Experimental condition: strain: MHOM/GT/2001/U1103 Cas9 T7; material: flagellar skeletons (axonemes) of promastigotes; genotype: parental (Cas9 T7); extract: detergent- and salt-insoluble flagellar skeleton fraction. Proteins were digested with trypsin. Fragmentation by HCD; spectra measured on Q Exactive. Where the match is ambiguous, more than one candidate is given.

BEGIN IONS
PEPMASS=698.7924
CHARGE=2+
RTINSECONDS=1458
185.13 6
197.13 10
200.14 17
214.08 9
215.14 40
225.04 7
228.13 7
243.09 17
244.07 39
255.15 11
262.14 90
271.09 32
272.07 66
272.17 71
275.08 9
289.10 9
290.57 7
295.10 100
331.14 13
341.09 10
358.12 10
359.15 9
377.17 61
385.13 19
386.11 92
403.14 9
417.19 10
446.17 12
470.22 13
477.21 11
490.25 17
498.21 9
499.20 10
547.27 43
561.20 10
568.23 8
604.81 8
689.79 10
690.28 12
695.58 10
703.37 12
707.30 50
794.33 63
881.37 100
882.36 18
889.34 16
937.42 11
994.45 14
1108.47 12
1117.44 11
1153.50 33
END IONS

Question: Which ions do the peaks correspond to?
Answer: [(262.14, "y2"), (377.17, "y3"), (490.25, "y4"), (547.27, "y5"), (707.30, "y6"), (794.33, "y7"), (994.45, "y9"), (289.10, "b2"), (403.14, "b3"), (690.28, "b6"), (359.15, "y3-H2O"), (271.09, "b2-H2O"), (272.07, "b2-NH3"), (385.13, "b3-H2O"), (386.11, "b3-NH3"), (498.21, "b4-H2O"), (499.20, "b4-NH3"), (1117.44, "b10-H2O"), (689.79, "p-H2O++"), (200.14, "internal NL-CO"), (228.13, "internal NL"), (275.08, "internal C[Carbamidomethyl]N"), (331.14, "internal C[Carbamidomethyl]GL"), (446.17, "internal C[Carbamidomethyl]GLD")]

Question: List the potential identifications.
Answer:
1) QC[Carbamidomethyl]NLSSC[Carbamidomethyl]GLDDK (confidence 0.99)

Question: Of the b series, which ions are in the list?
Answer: b2, b3 and b6.

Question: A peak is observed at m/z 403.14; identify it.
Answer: m/z 403.14 is assigned as b3, that is, the first 3 residues (QCN), charge 1+.